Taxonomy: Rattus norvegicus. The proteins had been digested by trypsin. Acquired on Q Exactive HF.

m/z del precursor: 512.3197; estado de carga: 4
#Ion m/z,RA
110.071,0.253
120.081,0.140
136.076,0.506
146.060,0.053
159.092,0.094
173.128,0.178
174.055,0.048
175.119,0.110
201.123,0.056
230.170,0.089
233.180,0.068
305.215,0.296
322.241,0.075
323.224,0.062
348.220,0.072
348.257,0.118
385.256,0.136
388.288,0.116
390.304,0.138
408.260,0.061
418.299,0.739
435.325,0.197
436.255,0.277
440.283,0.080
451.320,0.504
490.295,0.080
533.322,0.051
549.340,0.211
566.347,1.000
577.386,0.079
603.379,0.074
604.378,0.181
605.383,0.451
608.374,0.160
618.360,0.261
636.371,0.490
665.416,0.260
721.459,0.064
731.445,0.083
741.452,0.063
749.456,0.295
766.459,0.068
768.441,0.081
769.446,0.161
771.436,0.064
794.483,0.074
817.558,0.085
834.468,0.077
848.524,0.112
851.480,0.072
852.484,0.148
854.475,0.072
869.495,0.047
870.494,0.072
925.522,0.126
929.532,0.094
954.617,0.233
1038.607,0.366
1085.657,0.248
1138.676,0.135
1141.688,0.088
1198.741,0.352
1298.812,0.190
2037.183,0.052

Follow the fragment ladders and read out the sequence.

Neutral precursor mass: 2045.250 Da, from m/z 512.3197 at charge 4+.

y series, read from the C-terminus, beginning at water plus a proton (19.018):
y1 175.119: +156.101 = R
y3 385.256: +210.137 = a mass that would fit L/I + P
y4 817.558: +432.302 = K(+304.21)
y5 954.617: +137.059 = H
y6 1085.657: +131.040 = M
y7 1198.741: +113.084 = L/I
From the final y ion to the whole peptide (MH+): 847.52 = an unresolved gap

Start at 1.007 (a proton) and follow the b series from the N-terminus:
b1 436.255: +435.248 = M with the terminal +304.21
b2 549.340: +113.085 = L/I
b3 636.371: +87.031 = S
b4 749.456: +113.085 = L/I
b5 848.524: +99.068 = V

From these steps alone: (tmtpro)-MLSLVLMHK(tmtpro)[gap 210.137]R. Mass does not tell L from I, so L stands for either.

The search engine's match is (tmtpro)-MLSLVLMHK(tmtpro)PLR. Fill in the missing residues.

Gap 210.137 -> PL (210.137)
Peptide mass: 2045.250 Da (calculated).

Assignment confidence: very high
Ion assignments: 636.371 b3; 1198.741 y7; 305.215 tag ion; 749.456 b4; 436.255 b1; 618.360 b3-H2O; 110.071 H immonium; 1085.657 y6; 954.617 y5; 549.340 b2; 608.374 a3; 385.256 y3; 848.524 b5; 175.119 y1; 817.558 y4; 731.445 b4-H2O; 721.459 a4; 408.260 a1